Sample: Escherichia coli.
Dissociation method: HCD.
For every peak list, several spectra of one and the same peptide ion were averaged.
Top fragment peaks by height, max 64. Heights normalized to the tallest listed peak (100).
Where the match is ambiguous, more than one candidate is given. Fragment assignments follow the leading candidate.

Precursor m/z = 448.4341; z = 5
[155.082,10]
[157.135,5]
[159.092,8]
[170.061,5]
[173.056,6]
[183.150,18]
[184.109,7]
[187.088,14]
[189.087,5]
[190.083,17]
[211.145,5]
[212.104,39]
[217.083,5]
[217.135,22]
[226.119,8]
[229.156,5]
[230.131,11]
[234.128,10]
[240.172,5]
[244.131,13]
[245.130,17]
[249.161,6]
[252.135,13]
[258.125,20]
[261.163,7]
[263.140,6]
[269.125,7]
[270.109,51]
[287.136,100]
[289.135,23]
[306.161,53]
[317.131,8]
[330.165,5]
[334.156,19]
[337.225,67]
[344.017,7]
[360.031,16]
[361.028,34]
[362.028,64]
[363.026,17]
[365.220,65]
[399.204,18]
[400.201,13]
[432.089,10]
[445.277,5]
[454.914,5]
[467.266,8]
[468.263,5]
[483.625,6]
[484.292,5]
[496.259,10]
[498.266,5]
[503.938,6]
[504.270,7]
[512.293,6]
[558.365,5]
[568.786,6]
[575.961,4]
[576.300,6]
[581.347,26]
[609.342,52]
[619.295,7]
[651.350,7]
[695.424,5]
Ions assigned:
445.277: y4
558.365: y5 +L
695.424: y6 +H
467.266: y8^2 +HT
454.914: y12^3
503.938: y13^3 +F
575.961: y15^3 +SE
258.125: b2 +AW
400.201: b4 +AA
244.131: y2-NH3
230.131: a2
159.092: imm(W)
504.270: y13^3 isotope
576.300: y15^3 isotope
Possible peptides:
1. AWAALSEFTGRDHTHLALNK | 90%
Modifications: none
Monoisotopic mass: 2237.1341 Da
Bond coverage: 9 of 19
Protein's organism: Escherichia coli
Residues the ladder does not order: A1-W2, S6-E7, T9-D12, H13-T14, A17-K20